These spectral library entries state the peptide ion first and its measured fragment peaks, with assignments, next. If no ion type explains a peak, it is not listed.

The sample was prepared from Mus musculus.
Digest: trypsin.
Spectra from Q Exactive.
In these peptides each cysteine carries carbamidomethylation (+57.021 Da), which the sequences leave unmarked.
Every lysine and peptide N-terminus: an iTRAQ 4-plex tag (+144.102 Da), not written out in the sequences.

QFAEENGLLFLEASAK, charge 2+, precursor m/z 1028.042
120.08 (I=26) imm(F)
145.11 (I=60) intact tag
233.16 (I=11) LF-CO internal
243.13 (I=8) LE internal
245.17 (I=26) a1
259.09 (I=9) EE internal
261.16 (I=14) LF internal
273.17 (I=100) b1
284.20 (I=9) GLL internal
291.21 (I=91) y1
362.25 (I=60) y2
374.24 (I=8) LLF internal
390.20 (I=7) FLE internal
420.24 (I=42) b2
449.29 (I=62) y3
463.28 (I=10) a3
491.27 (I=57) b3
502.31 (I=9) y4-H2O
520.32 (I=70) y4
592.32 (I=15) a4
620.32 (I=58) b4
631.35 (I=13) y5-H2O
649.36 (I=40) y5
732.33 (I=7) b5-NH3
749.36 (I=39) b5
762.45 (I=31) y6
909.52 (I=29) y7
1022.60 (I=14) y8
1174.69 (I=8) y10-H2O
1192.70 (I=30) y10
ID confidence: 90%

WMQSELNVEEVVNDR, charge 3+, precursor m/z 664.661
102.06 (I=18) imm(E)
145.11 (I=29) intact tag
158.09 (I=12) y1-NH3
159.09 (I=13) imm(W)
175.12 (I=80) y1
201.12 (I=12) VE-CO internal
228.13 (I=18) LN internal
229.12 (I=18) VE internal
259.09 (I=14) EE internal
331.19 (I=26) b1
387.16 (I=20) y3-NH3
404.19 (I=30) y3
462.23 (I=23) b2
486.23 (I=12) y4-NH3
503.26 (I=61) y4
590.29 (I=58) b3
602.33 (I=58) y5
659.31 (I=37) b4-H2O
677.32 (I=29) b4
731.37 (I=74) y6
778.37 (I=11) a5
788.35 (I=39) b5-H2O
806.36 (I=100) b5
842.40 (I=19) y7-H2O
860.41 (I=100) y7
919.45 (I=37) b6
959.48 (I=22) y8
1033.49 (I=44) b7
1056.50 (I=16) y9-NH3
1073.52 (I=16) y9
ID confidence: 99%